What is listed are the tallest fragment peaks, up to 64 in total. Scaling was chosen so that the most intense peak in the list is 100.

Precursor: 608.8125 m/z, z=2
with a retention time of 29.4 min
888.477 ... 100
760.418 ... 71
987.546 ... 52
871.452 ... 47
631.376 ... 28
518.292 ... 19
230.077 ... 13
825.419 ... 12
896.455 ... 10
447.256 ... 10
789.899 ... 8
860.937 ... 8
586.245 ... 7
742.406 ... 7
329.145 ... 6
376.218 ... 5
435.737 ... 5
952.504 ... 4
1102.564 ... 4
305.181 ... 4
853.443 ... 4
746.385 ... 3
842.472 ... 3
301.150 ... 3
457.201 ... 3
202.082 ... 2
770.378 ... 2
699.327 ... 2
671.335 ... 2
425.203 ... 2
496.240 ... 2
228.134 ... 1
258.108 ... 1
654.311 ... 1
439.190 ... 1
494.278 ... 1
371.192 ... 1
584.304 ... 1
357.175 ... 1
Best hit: [Carbamidomethyl]-GDVQELAAASAK
Reliability: favoured, 70%
Alternative assignments: GD[Carbamidomethyl]VQELAAASAK, outside chance, 15%
The fragments leave the site open.
Measured neutral mass: 1215.610 Da
Peak identities (first sequence):
ion	m/z
a2	202.08
internal VQ	228.13
b2	230.08
internal QE	258.11
a3	301.15
y3	305.18
b3	329.15
internal VQE	357.18
internal QEL	371.19
y4	376.22
y9-H2O 2+	435.74
b4-H2O	439.19
y5	447.26
b4	457.20
y10 2+	494.28
y6	518.29
b5	586.25
y7	631.38
a6	671.34
b6	699.33
y8-H2O	742.41
y8	760.42
y9-NH3	871.45
y9	888.48
y10	987.55
y11	1102.56

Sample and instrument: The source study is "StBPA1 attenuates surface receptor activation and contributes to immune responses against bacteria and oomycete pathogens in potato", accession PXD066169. organism=Solanum tuberosum. Conditions of this sample: material: recombinant protein (GST-StBPA) in vitro kinase reaction; treatment: MBP-StBAK1 kinase domain. Cleaved with trypsin. The mass spectrometer used for acquisition was Q Exactive.